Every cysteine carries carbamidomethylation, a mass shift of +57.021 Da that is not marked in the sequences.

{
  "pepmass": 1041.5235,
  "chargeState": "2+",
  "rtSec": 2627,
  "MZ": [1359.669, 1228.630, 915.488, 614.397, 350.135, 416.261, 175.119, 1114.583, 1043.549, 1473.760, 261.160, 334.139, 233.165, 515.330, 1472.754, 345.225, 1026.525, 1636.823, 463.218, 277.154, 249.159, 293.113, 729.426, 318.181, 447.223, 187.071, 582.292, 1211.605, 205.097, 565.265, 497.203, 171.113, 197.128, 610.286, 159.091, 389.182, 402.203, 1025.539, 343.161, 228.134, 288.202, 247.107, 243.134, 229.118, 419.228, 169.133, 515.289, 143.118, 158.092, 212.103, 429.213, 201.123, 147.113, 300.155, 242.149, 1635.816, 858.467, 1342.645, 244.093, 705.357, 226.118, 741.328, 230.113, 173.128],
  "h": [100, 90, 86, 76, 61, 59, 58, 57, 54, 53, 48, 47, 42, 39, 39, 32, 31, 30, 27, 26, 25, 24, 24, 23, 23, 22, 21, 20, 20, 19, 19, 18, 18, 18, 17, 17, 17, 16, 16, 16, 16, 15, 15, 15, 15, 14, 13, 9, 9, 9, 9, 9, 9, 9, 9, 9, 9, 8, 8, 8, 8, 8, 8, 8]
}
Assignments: 143.118 -> internal VA-CO | 158.092 -> y1-NH3 | 171.113 -> internal VA | 175.119 -> y1 | 187.071 -> internal GE | 205.097 -> internal FG | 228.134 -> internal VAG | 233.165 -> a2 | 242.149 -> internal AGI | 249.159 -> internal YL-CO | 261.160 -> b2 | 277.154 -> internal YL | 288.202 -> y2 | 293.113 -> internal EY | 318.181 -> b3 | 334.139 -> internal FGE | 345.225 -> y3 | 350.135 -> internal GEY | 416.261 -> y4 | 419.228 -> a4 | 429.213 -> b4-H2O | 447.223 -> b4 | 463.218 -> internal GEYL | 497.203 -> internal FGEY | 515.330 -> y5 | 582.292 -> a5 | 610.286 -> b5 | 614.397 -> y6 | 705.357 -> b6-H2O | 729.426 -> y7 | 858.467 -> y8 | 915.488 -> y9 | 1025.539 -> y10-H2O | 1026.525 -> y10-NH3 | 1043.549 -> y10 | 1114.583 -> y11 | 1211.605 -> y12-NH3 | 1228.630 -> y12 | 1342.645 -> y13-NH3 | 1359.669 -> y13 | 1472.754 -> y14 | 1473.760 -> y14 M+1 | 1635.816 -> y15
Peptide: LFGEYLMNAQGEDVVAGIR [very strong]
Mods: none
Molecular formula: C92H144N24O29S
Theoretical neutral mass: 2081.0252 Da
Mass error: +3.5 ppm
Explained intensity: 83%
Cleavages seen: 17 of 18
Order not fixed by the main ion series: L1-F2

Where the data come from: Digestion protease: trypsin. These are HCD spectra acquired on Q Exactive.